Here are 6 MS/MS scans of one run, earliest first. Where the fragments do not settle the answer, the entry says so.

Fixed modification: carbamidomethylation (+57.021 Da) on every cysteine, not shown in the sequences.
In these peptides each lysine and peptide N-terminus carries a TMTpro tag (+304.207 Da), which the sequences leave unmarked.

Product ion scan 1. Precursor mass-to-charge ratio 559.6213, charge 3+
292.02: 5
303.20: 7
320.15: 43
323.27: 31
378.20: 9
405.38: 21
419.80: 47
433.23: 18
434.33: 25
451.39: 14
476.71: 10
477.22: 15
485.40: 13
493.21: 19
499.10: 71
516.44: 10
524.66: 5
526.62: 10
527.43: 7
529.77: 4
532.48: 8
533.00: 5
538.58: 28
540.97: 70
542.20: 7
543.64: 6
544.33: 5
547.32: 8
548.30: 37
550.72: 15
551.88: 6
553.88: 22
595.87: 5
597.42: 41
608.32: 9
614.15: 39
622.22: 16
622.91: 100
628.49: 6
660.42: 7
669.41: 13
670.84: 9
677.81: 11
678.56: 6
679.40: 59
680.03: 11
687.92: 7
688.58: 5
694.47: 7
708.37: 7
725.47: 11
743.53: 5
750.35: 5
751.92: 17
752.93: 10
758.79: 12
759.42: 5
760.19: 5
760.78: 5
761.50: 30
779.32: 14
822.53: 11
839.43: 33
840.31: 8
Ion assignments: -
Possible peptides: no reliable match

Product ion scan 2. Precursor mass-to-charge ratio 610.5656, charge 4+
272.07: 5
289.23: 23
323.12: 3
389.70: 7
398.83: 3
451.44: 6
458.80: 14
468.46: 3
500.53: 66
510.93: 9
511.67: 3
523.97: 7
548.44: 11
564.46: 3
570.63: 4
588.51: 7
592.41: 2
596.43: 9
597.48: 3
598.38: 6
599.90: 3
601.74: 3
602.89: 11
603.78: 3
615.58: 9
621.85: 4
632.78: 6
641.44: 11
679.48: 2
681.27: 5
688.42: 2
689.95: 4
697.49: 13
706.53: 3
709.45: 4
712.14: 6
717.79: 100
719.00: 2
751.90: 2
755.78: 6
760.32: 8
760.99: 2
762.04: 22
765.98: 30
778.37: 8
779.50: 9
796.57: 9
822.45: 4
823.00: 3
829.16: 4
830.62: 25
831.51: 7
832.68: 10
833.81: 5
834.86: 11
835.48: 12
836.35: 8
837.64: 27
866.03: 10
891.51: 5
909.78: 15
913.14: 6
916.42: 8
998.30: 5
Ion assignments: -
Possible peptides: no confident match

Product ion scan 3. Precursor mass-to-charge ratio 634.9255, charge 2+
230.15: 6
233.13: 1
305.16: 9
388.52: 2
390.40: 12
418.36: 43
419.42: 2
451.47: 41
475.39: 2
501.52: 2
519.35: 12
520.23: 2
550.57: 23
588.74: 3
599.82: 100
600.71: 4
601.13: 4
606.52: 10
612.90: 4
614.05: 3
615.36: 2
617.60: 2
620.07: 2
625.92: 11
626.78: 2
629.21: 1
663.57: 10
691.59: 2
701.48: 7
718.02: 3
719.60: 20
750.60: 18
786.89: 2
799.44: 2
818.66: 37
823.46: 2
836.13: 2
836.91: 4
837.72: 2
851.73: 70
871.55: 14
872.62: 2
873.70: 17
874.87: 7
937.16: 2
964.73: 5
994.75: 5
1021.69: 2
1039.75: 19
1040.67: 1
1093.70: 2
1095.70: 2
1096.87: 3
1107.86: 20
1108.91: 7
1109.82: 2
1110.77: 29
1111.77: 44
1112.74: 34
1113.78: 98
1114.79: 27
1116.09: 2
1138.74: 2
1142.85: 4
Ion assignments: -
Possible peptides: no confident match

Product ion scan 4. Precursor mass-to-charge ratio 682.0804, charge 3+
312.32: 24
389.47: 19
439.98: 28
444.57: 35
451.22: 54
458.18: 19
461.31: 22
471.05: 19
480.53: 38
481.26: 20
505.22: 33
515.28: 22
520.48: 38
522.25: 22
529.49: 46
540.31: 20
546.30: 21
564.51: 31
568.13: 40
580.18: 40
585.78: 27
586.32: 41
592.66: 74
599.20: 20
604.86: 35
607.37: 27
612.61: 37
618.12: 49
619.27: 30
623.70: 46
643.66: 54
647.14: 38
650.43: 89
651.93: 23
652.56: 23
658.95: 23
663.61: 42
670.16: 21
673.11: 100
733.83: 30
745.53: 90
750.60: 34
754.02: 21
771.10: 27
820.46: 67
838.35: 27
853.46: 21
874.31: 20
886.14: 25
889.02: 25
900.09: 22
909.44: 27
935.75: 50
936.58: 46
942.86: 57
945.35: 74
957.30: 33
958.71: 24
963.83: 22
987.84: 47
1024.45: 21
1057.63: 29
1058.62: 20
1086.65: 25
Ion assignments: -
Possible peptides: no confident match

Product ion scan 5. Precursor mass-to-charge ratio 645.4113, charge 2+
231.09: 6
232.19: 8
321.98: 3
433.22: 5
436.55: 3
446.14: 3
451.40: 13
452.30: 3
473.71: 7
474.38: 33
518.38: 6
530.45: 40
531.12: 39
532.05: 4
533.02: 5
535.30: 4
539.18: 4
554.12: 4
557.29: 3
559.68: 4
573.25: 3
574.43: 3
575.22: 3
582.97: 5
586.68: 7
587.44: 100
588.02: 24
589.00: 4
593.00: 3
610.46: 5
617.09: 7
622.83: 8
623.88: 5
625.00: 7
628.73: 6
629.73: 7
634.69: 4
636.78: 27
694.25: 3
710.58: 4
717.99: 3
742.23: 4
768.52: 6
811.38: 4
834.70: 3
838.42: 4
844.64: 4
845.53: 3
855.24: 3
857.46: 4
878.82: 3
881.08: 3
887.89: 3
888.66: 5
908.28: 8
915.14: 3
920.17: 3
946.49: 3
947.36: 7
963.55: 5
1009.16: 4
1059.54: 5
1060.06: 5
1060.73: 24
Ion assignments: -
Possible peptides: no reliable match

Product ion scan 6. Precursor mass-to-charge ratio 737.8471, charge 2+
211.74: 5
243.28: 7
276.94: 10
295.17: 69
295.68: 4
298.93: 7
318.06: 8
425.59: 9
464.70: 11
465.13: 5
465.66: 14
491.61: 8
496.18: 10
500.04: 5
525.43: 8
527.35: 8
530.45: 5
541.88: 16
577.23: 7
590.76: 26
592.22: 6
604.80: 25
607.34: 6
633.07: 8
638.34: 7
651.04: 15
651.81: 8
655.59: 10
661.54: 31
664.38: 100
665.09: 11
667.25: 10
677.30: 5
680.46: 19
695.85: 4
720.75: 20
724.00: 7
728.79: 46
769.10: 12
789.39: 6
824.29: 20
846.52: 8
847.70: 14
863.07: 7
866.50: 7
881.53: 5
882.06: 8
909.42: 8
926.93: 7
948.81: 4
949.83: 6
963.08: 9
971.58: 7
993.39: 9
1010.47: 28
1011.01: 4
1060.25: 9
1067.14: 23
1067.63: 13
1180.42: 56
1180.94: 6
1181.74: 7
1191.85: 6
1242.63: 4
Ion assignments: -
Possible peptides: no reliable match

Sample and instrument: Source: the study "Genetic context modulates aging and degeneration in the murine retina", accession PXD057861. In terms of species, the sample is from Mus musculus. Experimental condition: material: retina; mixed conditions: nine mouse strains at 4, 12 and 18 months, both sexes, plus pooled carrier channel. The protease used was trypsin. MS/MS on Orbitrap Eclipse, fragmentation by CID. Fragment tolerance: 0.5 m/z.